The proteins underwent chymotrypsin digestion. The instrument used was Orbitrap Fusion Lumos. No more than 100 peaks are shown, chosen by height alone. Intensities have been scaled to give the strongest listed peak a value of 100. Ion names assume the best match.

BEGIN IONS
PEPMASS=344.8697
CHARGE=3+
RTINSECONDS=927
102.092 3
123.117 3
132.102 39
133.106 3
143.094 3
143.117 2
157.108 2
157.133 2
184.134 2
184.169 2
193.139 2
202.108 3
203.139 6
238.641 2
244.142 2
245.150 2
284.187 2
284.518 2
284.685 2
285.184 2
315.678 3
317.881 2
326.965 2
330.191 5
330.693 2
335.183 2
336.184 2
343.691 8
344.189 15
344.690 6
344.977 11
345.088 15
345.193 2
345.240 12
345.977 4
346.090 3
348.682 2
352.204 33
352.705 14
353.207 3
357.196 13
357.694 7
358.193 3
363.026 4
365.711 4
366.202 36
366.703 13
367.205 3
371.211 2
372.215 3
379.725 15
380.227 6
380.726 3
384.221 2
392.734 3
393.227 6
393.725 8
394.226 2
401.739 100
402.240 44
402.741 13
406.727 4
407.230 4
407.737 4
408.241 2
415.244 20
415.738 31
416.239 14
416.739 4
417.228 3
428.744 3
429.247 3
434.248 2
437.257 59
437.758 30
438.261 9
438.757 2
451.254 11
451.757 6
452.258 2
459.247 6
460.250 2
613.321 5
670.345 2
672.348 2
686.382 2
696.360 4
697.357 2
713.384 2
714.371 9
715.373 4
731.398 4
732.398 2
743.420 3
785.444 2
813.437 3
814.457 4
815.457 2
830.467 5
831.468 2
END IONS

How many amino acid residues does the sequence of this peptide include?
The peptide has 9 residues.

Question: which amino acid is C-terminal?
Leucine or isoleucine, symbol L/I.

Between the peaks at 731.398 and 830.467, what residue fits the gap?
Delta = 99.069; match: valine (V) (residue mass 99.068).

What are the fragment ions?
132.102 -> y1, 366.202 -> b6++, 415.738 -> b7++, 416.239 -> b7++ isotope, 366.703 -> b6++ isotope, 357.196 -> b6-H2O++, 451.254 -> b8++, 714.371 -> b6-NH3, 357.694 -> b6-H2O++ isotope, 451.757 -> b8++ isotope, 203.139 -> y2, 459.247 -> b3-NH3, 830.467 -> b7, 613.321 -> b5-NH3, 731.398 -> b6, 406.727 -> b7-H2O++, 407.230 -> b7-H2O++ isotope, 416.739 -> b7++ 2nd isotope, 715.373 -> b6-NH3 isotope, 315.678 -> b5++, 367.205 -> b6++ 2nd isotope, 358.193 -> b6-H2O++ 2nd isotope, 813.437 -> b7-NH3, 417.228 -> int YRP, 133.106 -> y1 isotope, 732.398 -> b6 isotope, 238.641 -> b3++, 452.258 -> b8++ 2nd isotope, 831.468 -> b7 isotope, 460.250 -> b3-NH3 isotope, 713.384 -> b6-H2O

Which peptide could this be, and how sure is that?
1. RYRPGTVAL (prob. 99%)

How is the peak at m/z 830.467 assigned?
m/z 830.467 is labelled b7, which refers to the first 7 residues (RYRPGTV), charge 1+.

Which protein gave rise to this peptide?
Histone H3.3 (H3-3A, P84243), residues 41 to 49; number of other genes with the same peptide: 5.

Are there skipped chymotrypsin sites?
The chain stayed uncut after Y2, which makes 1.

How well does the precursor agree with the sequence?
The m/z should be 344.8698 in theory, so the error is -0.3 ppm.